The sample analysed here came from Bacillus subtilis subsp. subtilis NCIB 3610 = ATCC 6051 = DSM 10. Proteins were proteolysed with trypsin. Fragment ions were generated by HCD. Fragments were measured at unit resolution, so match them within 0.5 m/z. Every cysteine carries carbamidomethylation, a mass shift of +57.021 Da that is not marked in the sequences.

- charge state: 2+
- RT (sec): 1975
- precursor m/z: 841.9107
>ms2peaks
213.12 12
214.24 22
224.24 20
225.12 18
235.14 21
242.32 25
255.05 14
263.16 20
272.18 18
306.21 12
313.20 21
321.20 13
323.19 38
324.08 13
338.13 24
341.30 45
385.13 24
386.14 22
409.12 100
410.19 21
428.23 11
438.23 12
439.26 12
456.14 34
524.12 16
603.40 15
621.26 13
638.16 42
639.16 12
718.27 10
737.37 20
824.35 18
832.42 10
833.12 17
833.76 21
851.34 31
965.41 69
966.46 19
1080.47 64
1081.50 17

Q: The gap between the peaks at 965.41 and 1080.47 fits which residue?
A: The residue mass of aspartate (D) is 115.03, which matches the gap of 115.06.

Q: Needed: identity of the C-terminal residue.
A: Arginine, written R.

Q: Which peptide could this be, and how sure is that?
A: KLVDFDNNVNDAYR - 0.99

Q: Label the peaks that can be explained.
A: {"a2": 214.24, "b2-H2O": 224.24, "b2": 242.32, "a3": 313.20, "y2-NH3": 321.20, "b3-H2O": 323.19, "y2": 338.13, "b3": 341.30, "y3": 409.12, "y3 iso1": 410.19, "a4": 428.23, "b4-H2O": 438.23, "b4-NH3": 439.26, "b4": 456.14, "y4": 524.12, "b5": 603.40, "y5-NH3": 621.26, "y5": 638.16, "y5 iso1": 639.16, "b6": 718.27, "y6": 737.37, "b7": 832.42, "precursor-H2O 2+": 833.12, "y7": 851.34, "y8": 965.41, "y8 iso1": 966.46, "y9": 1080.47, "y9 iso1": 1081.50}